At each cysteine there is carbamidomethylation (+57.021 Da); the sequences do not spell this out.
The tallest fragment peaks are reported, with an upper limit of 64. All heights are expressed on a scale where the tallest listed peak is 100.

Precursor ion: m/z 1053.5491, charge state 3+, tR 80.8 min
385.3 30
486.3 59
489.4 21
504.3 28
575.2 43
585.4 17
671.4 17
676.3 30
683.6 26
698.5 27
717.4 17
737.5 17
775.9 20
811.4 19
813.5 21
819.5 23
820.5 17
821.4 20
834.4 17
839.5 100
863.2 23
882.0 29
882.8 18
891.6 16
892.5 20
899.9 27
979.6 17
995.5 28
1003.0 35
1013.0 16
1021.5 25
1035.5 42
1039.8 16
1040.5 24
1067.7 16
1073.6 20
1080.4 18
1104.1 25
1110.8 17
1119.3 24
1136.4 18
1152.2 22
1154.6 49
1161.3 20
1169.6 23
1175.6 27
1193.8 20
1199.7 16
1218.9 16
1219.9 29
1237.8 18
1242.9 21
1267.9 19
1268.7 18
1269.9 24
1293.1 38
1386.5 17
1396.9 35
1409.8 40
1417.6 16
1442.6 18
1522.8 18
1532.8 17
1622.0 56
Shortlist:
1) NDGDLRPGELILIDAGIEIDSLYTADITR - 0.99
Formula: C137H224N36O49
Calculated mass: 3157.6143 Da
Share of listed intensity explained: 35%
Backbone bonds with an ion: 13 of 28
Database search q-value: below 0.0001
Peak annotations: y4+ 504.3, y5+ +A 575.2, y6+ +T 676.3, y7+ +Y 839.5, y10+ +DSL 1154.6, y11+ +I 1267.9, y12+ +E 1396.9, y15++ +AGI 819.5, y28++ 1522.8, b6+ 671.4, b10+ 1067.7, b17++ 882.0, b19++ +EI 1003.0, b21++ +DS 1104.1, b24++ +LYT 1293.1, b27++ +ADI 1442.6, y7-H2O+ 821.4, y9-H2O+ 1021.5

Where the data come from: The sample derives from Cutibacterium granulosum DSM 20700. The peptides result from digestion with trypsin. Acquisition: CID on Orbitrap Fusion Lumos. The fragment scans are low resolution (about ±0.5 m/z).